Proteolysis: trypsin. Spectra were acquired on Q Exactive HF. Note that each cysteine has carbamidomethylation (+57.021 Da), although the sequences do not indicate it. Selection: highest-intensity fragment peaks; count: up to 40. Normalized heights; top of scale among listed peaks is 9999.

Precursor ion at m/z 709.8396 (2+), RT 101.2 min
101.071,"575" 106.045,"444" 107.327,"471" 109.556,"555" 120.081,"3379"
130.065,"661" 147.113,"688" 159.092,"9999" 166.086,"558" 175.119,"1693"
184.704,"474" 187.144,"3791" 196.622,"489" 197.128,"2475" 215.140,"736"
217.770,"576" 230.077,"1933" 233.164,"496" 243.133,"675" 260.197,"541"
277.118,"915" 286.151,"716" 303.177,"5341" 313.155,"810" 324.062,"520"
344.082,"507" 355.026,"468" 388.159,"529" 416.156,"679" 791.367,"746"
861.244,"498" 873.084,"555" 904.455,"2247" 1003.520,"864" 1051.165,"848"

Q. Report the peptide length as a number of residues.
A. 11 residues.

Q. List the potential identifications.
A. DNWVIEIMDQR
Confidence: 99%
Other possibilities: n/a

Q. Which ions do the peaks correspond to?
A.
101.071,imm. Q
159.092,imm. W
175.119,y1
215.140,int(IE-CO)
230.077,b2
243.133,int(IE)
286.151,y2-NH3
303.177,y2
388.159,a3
416.156,b3
791.367,y6
904.455,y7
1003.520,y8

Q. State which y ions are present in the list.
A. y1, y2, y6, y7 and y8.